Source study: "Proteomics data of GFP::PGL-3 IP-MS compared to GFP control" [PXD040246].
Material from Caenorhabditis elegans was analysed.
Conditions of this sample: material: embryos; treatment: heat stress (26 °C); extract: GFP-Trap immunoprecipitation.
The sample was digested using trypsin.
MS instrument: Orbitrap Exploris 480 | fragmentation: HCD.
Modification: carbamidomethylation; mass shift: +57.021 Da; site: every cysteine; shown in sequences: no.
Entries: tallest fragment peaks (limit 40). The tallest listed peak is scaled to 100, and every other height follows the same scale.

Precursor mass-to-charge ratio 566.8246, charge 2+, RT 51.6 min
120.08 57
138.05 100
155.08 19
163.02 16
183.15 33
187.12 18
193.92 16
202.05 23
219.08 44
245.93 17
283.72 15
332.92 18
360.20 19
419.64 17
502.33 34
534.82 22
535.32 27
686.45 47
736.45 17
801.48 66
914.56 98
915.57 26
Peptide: AM[Oxidation]LDALTLLR
How sure: 90%
Runners-up: none
Modified residues: oxidation on M2
Calculated mass: 1131.6322 Da
Mass error: +2.2 ppm
Explained intensity: 48%
Bonds covered: 4 of 9
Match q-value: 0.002
Protein: diphosphoinositol-polyphosphate diphosphatase (CELE_Y92H12BL.5, Q95XC4)
Position in protein: 141-150
Taxon: Caenorhabditis elegans
Observed mass: 1131.635 Da
Order taken from the database: A1-M2, A5-L6, T7-R10
Marked peaks:
mz,ion
914.56,y8
801.48,y7
686.45,y6
219.08,b2
502.33,y4
535.32,precursor-CH4SO++ M+1
534.82,precursor-CH4SO++
155.08,b2-CH4SO